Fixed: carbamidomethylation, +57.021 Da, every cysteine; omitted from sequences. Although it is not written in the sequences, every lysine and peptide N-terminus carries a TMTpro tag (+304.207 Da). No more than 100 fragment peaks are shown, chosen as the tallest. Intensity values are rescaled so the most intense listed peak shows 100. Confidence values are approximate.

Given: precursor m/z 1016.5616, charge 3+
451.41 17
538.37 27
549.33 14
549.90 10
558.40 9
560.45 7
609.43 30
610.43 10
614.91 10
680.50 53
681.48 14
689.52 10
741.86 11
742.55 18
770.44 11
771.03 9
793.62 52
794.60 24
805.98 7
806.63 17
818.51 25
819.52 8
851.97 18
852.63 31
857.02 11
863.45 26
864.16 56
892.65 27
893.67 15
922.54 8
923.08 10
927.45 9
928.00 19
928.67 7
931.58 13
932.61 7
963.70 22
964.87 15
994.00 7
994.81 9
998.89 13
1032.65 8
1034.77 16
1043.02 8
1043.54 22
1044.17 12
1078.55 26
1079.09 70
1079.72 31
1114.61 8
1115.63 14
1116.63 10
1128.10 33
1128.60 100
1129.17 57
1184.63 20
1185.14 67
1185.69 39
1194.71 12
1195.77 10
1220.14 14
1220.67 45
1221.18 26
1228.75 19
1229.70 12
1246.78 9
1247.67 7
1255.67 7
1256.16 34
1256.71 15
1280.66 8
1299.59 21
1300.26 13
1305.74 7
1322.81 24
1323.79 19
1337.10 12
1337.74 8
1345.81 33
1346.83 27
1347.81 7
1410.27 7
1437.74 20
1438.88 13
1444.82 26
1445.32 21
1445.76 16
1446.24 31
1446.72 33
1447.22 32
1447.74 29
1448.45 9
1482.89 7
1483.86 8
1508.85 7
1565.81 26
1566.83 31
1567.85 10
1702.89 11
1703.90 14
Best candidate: ALAEELTTLVHGADQCAAVIAASK
Posterior probability: 0.99
Precursor error: +0.4 ppm; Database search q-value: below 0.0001; Protein match: Tyrosine--tRNA ligase (tyrS, A0A291Q4S8); Location: 298-321; Species: Streptomyces formicae; Precursor neutral mass: 3046.663 Da
What each peak is: 680.50 y4, 793.62 y5, 1256.16 b22²⁺, 1345.81 b10, 1128.10 b19²⁺, 1566.83 y13+i, 609.43 y3, 1346.83 b10+i, 892.65 y6, 538.37 y2, 1078.55 b18²⁺, 863.45 b14²⁺, 1565.81 y13, 818.51 b5, 794.60 y5+i, 1322.81 y10, 963.70 y7, 1437.74 y11, 1184.63 b20²⁺, 1323.79 y10+i, 1228.75 b9-H2O, 851.97 y14²⁺, 451.41 y1, 1034.77 y8, 964.87 y7+i, 893.67 y6+i, 1703.90 y14+i, 1115.63 y19²⁺ or b8-H2O, 681.48 y4+i, 1220.14 b21²⁺, 931.58 b6, 1438.88 y11+i, 1337.10 y23²⁺, 1229.70 b9-H2O+i, 1194.71 y9, 1702.89 y14, 770.44 b12²⁺, 689.52 b4, 610.43 y3+i, 1195.77 y9+i, 927.45 b15²⁺, 1246.78 b9, 1043.02 b17²⁺, 819.52 b5+i, 1032.65 b7, 805.98 b13²⁺, 932.61 b6+i, 560.45 b3, 1247.67 b9+i, 1508.85 y12, 1305.74 y10-NH3, 1482.89 b11

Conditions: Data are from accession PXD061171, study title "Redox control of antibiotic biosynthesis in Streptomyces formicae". Species of origin: Streptomyces formicae. The sample: material: whole-cell biomass; medium: SFM agar; time: 5 days growth. Protease: trypsin. Instrument: Orbitrap Eclipse, CID. Low-resolution MS/MS; allow 0.5 m/z on fragment masses.